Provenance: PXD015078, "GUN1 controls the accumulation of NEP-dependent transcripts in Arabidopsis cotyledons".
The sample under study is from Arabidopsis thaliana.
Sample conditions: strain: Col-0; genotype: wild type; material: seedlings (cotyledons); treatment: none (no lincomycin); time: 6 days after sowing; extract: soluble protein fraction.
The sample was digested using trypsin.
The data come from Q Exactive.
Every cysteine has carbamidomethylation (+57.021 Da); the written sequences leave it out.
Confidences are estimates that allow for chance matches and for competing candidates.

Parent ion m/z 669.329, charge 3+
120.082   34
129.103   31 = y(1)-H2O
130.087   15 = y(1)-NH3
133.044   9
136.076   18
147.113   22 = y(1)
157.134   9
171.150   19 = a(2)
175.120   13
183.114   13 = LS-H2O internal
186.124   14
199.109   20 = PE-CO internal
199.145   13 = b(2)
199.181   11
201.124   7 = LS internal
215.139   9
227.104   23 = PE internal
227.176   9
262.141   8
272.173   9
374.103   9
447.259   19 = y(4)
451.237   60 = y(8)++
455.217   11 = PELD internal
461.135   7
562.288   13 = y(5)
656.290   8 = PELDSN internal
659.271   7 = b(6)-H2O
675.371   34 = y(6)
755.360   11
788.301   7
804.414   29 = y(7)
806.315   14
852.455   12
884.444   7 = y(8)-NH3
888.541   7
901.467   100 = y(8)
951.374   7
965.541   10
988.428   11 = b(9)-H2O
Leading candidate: VVEDM(ox)SELSVPELDSNVK [0.90]
Matched intensity: 67%
Bonds covered: 7 of 17
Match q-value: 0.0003
Precursor neutral mass: 2004.965 Da